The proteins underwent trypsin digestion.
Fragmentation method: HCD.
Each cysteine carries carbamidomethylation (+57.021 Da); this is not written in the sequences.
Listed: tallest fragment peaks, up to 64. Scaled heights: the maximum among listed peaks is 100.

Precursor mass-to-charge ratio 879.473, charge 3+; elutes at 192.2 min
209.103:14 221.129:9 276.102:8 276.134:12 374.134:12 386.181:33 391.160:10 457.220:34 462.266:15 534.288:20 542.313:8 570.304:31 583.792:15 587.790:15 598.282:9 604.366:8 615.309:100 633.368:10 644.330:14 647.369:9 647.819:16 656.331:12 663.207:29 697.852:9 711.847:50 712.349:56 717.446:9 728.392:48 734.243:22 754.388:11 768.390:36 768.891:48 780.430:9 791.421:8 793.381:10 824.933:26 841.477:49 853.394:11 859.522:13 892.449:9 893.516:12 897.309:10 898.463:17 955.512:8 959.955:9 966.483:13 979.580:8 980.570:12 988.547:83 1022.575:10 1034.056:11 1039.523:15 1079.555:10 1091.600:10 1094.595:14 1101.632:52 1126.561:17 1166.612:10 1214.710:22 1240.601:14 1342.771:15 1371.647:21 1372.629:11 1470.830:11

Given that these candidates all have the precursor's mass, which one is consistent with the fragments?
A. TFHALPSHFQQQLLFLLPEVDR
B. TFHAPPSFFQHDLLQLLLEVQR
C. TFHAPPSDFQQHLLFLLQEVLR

Selected: A, TFHALPSHFQQQLLFLLPEVDR. Matched b and y ions per candidate: 19 for A, 2 for B and 3 for C.

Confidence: 0.99
Matched peaks: [(615.309, "y5"), (988.547, "y8"), (712.349, "b12²⁺+i"), (1101.632, "y9"), (711.847, "b12²⁺"), (841.477, "y7"), (768.891, "b13²⁺+i"), (728.392, "y6"), (768.390, "b13²⁺"), (457.220, "b4"), (386.181, "b3"), (570.304, "b5"), (824.933, "b14²⁺"), (1214.710, "y10"), (898.463, "b15²⁺"), (647.819, "b11²⁺"), (1342.771, "y11"), (583.792, "b10²⁺"), (209.103, "int HA"), (276.134, "int FQ"), (1034.056, "y17²⁺"), (1470.830, "y12"), (754.388, "b7"), (598.282, "y5-NH3"), (221.129, "a2"), (542.313, "y9-H2O²⁺")]